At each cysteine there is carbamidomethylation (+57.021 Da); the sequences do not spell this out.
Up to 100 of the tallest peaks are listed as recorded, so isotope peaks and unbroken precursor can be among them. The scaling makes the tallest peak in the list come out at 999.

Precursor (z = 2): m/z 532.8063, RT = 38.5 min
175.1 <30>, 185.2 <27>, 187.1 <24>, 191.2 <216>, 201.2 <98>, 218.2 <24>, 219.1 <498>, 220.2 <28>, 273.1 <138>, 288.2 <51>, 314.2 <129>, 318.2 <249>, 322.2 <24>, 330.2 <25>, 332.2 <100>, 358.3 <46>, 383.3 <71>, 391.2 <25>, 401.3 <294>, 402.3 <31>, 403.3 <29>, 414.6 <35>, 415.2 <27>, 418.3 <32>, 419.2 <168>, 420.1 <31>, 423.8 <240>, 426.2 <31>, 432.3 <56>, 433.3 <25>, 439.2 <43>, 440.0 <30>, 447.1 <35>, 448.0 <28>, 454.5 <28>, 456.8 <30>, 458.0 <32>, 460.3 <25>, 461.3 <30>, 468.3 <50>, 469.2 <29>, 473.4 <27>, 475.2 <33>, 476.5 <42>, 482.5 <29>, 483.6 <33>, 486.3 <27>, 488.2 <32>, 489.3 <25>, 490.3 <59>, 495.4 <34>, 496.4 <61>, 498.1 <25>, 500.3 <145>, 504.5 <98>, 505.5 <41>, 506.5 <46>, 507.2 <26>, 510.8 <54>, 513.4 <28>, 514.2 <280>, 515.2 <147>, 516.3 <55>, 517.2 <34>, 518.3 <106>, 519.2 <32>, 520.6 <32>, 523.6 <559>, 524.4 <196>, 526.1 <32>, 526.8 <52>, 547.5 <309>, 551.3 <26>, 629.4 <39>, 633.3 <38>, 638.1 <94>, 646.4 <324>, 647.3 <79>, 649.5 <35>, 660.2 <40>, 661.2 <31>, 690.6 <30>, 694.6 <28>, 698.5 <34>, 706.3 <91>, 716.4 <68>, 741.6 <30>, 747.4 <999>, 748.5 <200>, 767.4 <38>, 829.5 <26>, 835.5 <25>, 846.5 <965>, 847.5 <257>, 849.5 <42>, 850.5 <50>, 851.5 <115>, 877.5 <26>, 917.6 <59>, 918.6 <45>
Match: FAVTVDTLAK 99%
Modifications: none
Chemical formula: C49H81N11O15
Error: +6.3 ppm
Bond coverage: 7 of 9
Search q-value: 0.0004
Measured neutral mass: 1063.598 Da
Peptide ends: one end was not made by the enzyme
Peak labels: 218.2 y2, 432.3 y4, 547.5 y5, 646.4 y6, 747.4 y7, 846.5 y8, 423.8 y8 2+, 917.6 y9, 219.1 b2, 318.2 b3, 419.2 b4, 518.3 b5, 633.3 b6, 847.5 b8, 314.2 y3-NH3, 401.3 b4-H2O, 500.3 b5-H2O, 716.4 b7-H2O, 191.2 a2, 201.2 b2-H2O or y2-NH3, 523.6 prec-H2O 2+, 402.3 b4-H2O isotope, 420.1 b4 isotope, 519.2 b5 isotope, 647.3 y6 isotope, 748.5 y7 isotope

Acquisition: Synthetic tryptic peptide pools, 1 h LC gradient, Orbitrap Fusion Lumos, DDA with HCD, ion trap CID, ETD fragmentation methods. Experimental condition: run type: standard; material: synthetic tryptic peptide pool. Spectra were acquired by CID fragmentation. MS2 resolution: low (0.5 m/z tolerance). Origin: chemical peptide synthesis.